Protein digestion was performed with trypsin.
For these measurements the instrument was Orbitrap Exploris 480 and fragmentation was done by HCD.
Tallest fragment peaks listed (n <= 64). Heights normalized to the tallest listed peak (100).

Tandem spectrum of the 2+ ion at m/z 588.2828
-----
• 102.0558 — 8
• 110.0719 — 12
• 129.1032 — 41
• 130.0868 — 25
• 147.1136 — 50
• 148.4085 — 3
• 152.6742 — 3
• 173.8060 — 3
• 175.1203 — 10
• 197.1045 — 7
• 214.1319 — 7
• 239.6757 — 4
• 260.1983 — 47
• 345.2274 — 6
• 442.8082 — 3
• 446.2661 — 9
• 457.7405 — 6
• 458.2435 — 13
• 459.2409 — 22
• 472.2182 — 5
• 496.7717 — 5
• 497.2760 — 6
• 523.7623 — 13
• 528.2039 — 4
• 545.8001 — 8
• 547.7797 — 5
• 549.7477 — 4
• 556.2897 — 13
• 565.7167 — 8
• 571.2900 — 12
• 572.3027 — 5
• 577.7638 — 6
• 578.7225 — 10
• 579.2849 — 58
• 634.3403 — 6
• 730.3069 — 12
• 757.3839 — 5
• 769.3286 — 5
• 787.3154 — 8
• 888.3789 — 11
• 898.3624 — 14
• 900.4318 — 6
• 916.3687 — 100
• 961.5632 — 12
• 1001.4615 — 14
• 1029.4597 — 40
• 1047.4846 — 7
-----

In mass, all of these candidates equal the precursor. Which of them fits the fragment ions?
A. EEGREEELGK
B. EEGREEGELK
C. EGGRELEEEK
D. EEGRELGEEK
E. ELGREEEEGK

EEGREEGELK, choice B. The b and y ions that match come to 7 for A, 9 for B, 3 for C, 5 for D and 3 for E.

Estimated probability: 0.99
Peak labels: y1 = 147.1136, y2 = 260.1983, y4 = 446.2661, y8++ = 459.2409, y9++ = 523.7623, b4 = 472.2182, b6 = 730.3069, b8 = 916.3687, b9 = 1029.4597, y1-H2O = 129.1032, y1-NH3 = 130.0868, b8-H2O = 898.3624, a1 = 102.0558, a8 = 888.3789, a9 = 1001.4615, prec-H2O++ = 579.2849, int GR = 214.1319